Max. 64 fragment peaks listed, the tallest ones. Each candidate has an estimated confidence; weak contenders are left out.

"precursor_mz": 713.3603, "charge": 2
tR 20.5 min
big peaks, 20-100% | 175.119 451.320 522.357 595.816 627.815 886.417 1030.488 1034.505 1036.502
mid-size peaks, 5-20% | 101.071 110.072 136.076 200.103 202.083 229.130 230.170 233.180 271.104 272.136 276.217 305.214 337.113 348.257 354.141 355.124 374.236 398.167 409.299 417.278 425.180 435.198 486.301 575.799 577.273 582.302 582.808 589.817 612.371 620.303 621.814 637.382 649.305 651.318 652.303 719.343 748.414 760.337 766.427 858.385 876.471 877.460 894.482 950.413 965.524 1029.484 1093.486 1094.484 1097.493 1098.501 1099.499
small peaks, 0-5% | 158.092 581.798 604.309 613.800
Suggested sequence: SNSTAAQEDAK(+304.21), probability 99%
Modifications: a TMTpro tag on K11; Molecular formula: C51[13C]7H97N15[15N]2O24; Mass error: -0.5 ppm; Share of listed intensity explained: 23%; Bond coverage: 7 of 10; Protein: Zinc finger protein 185 (ZNF185, O15231); Species: Homo sapiens; Neutral mass: 1424.706 Da
Identified fragments:
ion	m/z
y1	451.32
y2	522.36
y3	637.38
y4	766.43
y5	894.48
y6	965.52
b2	202.08
y4-H2O	748.41
y5-H2O	876.47
y5-NH3	877.46
y9-NH3++	604.31
b3-H2O	271.10
imm. Q	101.07
tag ion	305.21

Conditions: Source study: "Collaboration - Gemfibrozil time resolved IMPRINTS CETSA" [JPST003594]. Sample source (organism): Homo sapiens. Sample conditions: strain: PC3; fraction: 12. Digest: trypsin. Mass spectrometer Q Exactive, fragmentation HCD.